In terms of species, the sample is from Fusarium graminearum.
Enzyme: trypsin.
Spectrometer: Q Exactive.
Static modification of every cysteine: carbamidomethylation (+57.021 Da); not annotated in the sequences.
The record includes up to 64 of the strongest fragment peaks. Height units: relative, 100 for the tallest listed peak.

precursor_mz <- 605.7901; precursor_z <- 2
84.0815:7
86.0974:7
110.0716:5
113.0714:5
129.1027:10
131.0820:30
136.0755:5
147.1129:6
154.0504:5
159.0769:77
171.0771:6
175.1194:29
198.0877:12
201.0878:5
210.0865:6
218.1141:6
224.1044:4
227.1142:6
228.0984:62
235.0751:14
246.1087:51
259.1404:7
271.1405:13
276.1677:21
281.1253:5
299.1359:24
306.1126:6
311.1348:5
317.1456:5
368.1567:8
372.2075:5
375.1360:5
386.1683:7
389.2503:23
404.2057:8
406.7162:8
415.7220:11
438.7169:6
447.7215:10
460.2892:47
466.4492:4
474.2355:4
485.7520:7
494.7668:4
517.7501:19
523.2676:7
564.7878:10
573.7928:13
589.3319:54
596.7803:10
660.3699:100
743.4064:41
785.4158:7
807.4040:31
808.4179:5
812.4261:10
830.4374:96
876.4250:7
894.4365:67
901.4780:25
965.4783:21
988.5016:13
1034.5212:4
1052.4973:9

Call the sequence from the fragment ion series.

The neutral mass calculated from the precursor m/z 605.7901 and charge 2+ is 1209.566 Da.

y series, read from the C-terminus, starting from water plus a proton (19.018):
y1 175.1194: +156.1016 = R
y2 276.1677: +101.0483 = T
y3 389.2503: +113.0826 = L/I
y4 460.2892: +71.0389 = A
y5 589.3319: +129.0427 = E
y6 660.3699: +71.0380 = A
y7 807.4040: +147.0341 = M(+15.99)
y8 894.4365: +87.0325 = S
y9 965.4783: +71.0418 = A
y10 1052.4973: +87.0190 = S
Gap between the last y ion and the whole peptide (MH+): 158.08 = a gap, perhaps A + S, or G + T

In the b series, reading runs from the N-terminus and begins at a proton (1.007):
b2 159.0769: +158.0696 = a gap, perhaps A + S, or G + T
b3 246.1087: +87.0318 = S
b4 317.1456: +71.0369 = A

Sequence with mass gaps: {158.0696}SASM[Oxidation]AEALTR. Read L as L or I.

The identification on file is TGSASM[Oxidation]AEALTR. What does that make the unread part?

TG weighs 158.069, for the gap of 158.0696.
The whole peptide comes to 1209.566 Da, against 1209.566 measured.

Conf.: secure, 99%
Peak identities: 86.0974 = imm L/I, 131.0820 = a2, 159.0769 = b2, 175.1194 = y1, 201.0878 = AE internal, 218.1141 = a3, 228.0984 = b3-H2O, 235.0751 = SM[Oxidation] internal, 246.1087 = b3, 259.1404 = y2-NH3, 276.1677 = y2, 299.1359 = b4-H2O, 306.1126 = ASM[Oxidation] internal, 317.1456 = b4, 372.2075 = y7-CH4SO^2, 386.1683 = b5-H2O, 389.2503 = y3, 404.2057 = y7^2, 415.7220 = y8-CH4SO^2, 438.7169 = y8-H2O^2, 447.7215 = y8^2, 460.2892 = y4, 474.2355 = y9-H2O^2, 517.7501 = y10-H2O^2, 573.7928 = parent-CH4SO^2, 589.3319 = y5, 596.7803 = parent-H2O^2, 660.3699 = y6, 743.4064 = y7-CH4SO, 807.4040 = y7, 830.4374 = y8-CH4SO, 876.4250 = y8-H2O, 894.4365 = y8, 901.4780 = y9-CH4SO, 965.4783 = y9, 988.5016 = y10-CH4SO, 1052.4973 = y10